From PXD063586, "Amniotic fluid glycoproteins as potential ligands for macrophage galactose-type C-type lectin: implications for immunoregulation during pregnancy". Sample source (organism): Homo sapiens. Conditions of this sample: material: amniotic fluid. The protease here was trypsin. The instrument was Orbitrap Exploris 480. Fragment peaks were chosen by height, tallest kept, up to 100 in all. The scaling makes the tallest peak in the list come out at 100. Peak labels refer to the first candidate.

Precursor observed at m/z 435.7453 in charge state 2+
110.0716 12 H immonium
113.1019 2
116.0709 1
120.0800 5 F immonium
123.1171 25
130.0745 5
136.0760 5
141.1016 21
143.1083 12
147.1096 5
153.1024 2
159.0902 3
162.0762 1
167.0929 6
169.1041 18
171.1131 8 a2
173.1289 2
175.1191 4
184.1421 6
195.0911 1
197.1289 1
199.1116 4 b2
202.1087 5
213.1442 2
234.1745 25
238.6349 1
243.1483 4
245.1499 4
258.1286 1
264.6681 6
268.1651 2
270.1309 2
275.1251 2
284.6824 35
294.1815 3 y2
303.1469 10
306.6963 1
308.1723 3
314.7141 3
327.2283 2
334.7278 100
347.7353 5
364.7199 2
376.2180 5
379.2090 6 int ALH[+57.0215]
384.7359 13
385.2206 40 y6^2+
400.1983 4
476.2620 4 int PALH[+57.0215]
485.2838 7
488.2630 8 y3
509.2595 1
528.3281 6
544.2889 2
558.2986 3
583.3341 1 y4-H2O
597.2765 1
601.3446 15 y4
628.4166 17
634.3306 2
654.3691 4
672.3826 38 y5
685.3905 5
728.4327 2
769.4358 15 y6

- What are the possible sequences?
  TPALH[+57.0215]FK
Estimated probability: 90%
Other candidates: none

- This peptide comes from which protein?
  Apolipoprotein B-100 (APOB, P04114), residues 1318 to 1324.

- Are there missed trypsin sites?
  None were missed.

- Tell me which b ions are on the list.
  b2.